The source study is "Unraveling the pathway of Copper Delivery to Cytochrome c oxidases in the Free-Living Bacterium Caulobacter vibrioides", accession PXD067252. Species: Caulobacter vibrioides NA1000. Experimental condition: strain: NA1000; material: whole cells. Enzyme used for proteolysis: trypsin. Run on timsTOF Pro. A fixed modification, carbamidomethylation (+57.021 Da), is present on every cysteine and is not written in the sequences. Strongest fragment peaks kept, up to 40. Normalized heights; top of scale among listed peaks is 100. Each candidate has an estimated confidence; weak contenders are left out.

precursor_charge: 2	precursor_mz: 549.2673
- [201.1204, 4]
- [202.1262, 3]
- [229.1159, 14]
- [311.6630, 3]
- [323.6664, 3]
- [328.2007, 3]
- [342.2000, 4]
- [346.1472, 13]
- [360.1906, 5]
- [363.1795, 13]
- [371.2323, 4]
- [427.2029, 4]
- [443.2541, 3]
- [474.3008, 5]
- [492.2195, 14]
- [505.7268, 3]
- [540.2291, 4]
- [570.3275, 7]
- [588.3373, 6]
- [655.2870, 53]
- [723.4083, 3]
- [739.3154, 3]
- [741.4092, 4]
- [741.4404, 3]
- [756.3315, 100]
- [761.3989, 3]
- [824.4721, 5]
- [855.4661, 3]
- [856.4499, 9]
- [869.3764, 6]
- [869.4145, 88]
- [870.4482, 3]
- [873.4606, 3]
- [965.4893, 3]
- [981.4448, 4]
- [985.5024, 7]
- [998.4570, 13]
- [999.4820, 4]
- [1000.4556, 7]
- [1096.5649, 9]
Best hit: VEITYEGMR
Posterior probability: 99%
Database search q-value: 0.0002 | Protein: Methionine aminopeptidase (map, A0A0H3C9X3) | Observed mass: 1096.520 Da | Termini: one end was not made by the enzyme | Residues whose order the peaks leave open: G7-R9
Matched peaks:
a2 201.1204
b2 229.1159
b3 342.2000
y3 363.1795
b4 443.2541
y4 492.2195
y5 655.2870
y6-NH3 739.3154
y6 756.3315
y7 869.4145
y8-NH3 981.4448
y8 998.4570